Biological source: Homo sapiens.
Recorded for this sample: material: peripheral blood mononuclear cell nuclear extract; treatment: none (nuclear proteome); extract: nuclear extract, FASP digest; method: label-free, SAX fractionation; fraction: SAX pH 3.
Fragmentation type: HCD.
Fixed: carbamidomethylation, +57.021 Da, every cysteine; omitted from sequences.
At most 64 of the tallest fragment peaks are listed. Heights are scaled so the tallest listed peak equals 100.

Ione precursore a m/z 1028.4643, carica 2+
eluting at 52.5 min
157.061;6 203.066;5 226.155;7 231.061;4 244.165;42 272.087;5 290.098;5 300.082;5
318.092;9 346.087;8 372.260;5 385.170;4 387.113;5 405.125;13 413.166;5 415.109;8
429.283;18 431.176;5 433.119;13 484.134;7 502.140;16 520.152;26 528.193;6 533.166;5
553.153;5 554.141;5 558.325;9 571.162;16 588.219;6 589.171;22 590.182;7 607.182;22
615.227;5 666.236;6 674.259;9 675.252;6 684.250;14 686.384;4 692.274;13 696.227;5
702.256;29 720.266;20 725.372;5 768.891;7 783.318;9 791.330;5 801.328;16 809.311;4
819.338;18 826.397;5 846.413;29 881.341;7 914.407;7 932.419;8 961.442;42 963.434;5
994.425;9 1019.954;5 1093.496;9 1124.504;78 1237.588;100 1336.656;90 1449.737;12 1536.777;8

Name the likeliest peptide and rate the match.
SSDDDSIVLYDCQEGKPK
Confidence in the match: 99%

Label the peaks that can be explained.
{"157.061": "b2-18", "203.066": "internal-SD", "226.155": "y2-18", "231.061": "internal-DD", "244.165": "y2", "272.087": "b3-18", "290.098": "b3", "300.082": "internal-SDD-18", "318.092": "internal-SDD", "346.087": "internal-DDD", "372.260": "y3", "387.113": "b4-18", "405.125": "b4", "429.283": "y4", "431.176": "internal-DDSI", "433.119": "internal-SDDD", "502.140": "b5-18", "520.152": "b5", "533.166": "internal-DCQE", "558.325": "y5", "589.171": "b6-18", "607.182": "b6", "686.384": "y6", "692.274": "a7", "702.256": "b7-18", "720.266": "b7", "725.372": "y12^2+", "768.891": "y13^2+", "801.328": "b8-18", "819.338": "b8", "826.397": "y14^2+", "846.413": "y7", "914.407": "b9-18", "932.419": "b9", "961.442": "y8", "1019.954": "precursor-17^2+", "1124.504": "y9", "1237.588": "y10", "1336.656": "y11", "1449.737": "y12", "1536.777": "y13"}

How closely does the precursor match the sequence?
Calculated m/z 1028.4624 implies an error of +1.8 ppm.